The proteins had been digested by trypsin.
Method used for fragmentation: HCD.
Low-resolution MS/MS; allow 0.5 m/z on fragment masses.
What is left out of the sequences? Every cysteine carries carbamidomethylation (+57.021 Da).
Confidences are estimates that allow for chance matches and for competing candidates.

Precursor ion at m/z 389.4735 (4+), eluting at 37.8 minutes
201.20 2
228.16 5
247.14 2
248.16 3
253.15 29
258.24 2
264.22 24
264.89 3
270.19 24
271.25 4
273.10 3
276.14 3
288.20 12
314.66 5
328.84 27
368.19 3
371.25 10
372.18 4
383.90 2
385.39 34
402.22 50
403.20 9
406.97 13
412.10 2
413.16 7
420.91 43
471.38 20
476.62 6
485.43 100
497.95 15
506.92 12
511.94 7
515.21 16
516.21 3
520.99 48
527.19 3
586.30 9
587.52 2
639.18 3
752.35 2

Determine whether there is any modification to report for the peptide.
No.

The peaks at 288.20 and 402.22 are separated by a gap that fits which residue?
Measured gap 114.02 versus residue mass 114.04: a match to asparagine (N).

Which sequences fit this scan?
RRVDELAEALNLR (confidence 99%)

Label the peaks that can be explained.
y2 (288.20), y3 (402.22), y4 (515.21), y4²⁺ (258.24), y5 (586.30), b4 (527.19), b4²⁺ (264.22), b5²⁺ (328.84), b7²⁺ (420.91), b8²⁺ (485.43), b9²⁺ (520.99), y2-H2O (270.19), y3 M+1 (403.20), y4 M+1 (516.21)

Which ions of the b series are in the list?
b4, b5, b7, b8 and b9.

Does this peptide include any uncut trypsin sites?
Cleavage was missed after R1 and R2, for a total of 2.

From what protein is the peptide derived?
DEAD-box ATP-dependent RNA helicase CshA (cshA, P96614), residues 252 to 264.